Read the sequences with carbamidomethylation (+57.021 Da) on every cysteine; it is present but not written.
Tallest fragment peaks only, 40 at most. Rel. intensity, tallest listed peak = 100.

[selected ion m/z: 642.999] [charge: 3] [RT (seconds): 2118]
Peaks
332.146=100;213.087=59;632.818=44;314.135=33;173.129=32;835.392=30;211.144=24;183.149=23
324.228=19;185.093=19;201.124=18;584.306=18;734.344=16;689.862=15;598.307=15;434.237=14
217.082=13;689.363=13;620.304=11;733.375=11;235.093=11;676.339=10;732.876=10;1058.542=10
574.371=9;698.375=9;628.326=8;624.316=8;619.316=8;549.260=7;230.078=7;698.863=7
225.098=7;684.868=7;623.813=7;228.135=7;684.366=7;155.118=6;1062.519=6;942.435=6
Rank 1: LSPLLLHHTMDHSIPDT, high
Mods: none; Bonds covered: 4 of 16; From protein: Syntenin-2 (Sdcbp2, Q99JZ0); Location: 276-292; Organism: Mus musculus; Precursor neutral mass: 1925.975 Da
Fragment matches: 173.129 (a2), 201.124 (b2), 217.082 (y2-H2O), 235.093 (y2), 314.135 (y3-H2O), 324.228 (int PLL), 332.146 (y3), 574.371 (int PLLLH), 689.363 (b12-H2O^2), 689.862 (b12-H2O^2 iso1), 698.375 (b12^2), 732.876 (b13-H2O^2), 733.375 (b13-H2O^2 iso1)

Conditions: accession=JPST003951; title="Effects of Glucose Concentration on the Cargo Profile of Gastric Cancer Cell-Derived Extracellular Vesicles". The sample derives from Mus musculus. Recorded for this sample: strain: GAN-KP gastric cancer cells; material: extracellular vesicles from conditioned medium. Protease for the digest: trypsin. The measurements were made on Q Exactive.